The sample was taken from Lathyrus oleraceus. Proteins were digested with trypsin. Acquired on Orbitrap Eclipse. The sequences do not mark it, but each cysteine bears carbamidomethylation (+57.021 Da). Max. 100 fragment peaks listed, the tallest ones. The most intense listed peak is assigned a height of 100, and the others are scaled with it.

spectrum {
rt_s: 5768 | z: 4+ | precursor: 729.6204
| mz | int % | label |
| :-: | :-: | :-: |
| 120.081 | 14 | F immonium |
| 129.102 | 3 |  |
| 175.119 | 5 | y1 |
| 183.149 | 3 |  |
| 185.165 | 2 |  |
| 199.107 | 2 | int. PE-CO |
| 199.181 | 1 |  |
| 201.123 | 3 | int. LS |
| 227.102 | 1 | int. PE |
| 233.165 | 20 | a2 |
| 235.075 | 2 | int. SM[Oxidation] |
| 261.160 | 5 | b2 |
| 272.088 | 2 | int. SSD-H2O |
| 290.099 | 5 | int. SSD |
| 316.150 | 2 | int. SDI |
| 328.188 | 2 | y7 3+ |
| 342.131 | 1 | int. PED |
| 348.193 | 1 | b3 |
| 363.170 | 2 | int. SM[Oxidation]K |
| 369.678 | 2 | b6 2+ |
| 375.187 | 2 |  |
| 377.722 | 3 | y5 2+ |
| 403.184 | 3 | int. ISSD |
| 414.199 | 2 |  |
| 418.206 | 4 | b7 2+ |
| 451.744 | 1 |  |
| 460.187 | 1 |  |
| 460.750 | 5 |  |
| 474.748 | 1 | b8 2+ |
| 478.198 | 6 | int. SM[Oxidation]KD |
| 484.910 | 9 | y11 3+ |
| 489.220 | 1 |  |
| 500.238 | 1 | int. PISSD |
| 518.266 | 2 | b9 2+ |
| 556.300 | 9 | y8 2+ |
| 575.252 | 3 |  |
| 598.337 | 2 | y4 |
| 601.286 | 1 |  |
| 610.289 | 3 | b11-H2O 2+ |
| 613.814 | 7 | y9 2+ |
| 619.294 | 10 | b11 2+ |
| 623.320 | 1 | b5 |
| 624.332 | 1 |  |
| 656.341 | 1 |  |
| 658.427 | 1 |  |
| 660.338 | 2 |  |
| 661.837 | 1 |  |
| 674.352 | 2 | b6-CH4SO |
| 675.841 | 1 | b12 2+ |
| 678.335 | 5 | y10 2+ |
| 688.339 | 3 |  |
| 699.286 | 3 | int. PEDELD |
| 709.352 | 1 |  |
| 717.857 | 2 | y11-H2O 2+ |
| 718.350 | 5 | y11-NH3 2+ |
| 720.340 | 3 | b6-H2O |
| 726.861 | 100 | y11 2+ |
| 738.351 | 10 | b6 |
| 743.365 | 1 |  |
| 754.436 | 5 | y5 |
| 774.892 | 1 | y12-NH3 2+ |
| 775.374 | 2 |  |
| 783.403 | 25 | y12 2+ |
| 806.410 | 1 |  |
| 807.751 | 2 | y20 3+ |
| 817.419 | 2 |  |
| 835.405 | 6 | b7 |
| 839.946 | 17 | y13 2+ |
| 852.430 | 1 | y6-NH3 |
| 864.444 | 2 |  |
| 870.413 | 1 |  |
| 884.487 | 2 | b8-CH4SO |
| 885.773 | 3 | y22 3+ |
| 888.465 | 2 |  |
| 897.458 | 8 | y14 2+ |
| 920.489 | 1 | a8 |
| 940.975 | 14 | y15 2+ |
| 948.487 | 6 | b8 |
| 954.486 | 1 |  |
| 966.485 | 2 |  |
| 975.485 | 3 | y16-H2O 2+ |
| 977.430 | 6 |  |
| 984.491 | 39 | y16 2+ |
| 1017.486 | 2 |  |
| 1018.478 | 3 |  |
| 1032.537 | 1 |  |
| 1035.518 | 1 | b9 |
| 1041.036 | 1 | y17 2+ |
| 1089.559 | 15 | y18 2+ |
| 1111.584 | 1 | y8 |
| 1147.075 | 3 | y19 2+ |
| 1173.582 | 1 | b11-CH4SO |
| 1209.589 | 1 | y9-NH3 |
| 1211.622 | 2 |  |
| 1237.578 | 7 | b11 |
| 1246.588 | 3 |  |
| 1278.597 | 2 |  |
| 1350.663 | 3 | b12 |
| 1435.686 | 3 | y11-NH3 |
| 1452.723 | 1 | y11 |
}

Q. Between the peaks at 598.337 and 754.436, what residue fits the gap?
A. The distance between the peaks is 156.099, which fits the residue mass of arginine (R), 156.101.

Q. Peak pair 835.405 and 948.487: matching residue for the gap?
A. The gap comes to 113.082. The residue that fits is leucine or isoleucine (L/I), residue mass 113.084.

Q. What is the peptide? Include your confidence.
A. FLSM[Oxidation]KDPISSDIIPEDELDRFYLR, 99%

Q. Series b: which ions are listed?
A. b2, b3, b5, b6, b7, b8, b9, b11 and b12.

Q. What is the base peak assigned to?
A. The annotation at m/z 726.861 is y11 2+, which stands for the last 11 residues (PEDELDRFYLR), charge 2+.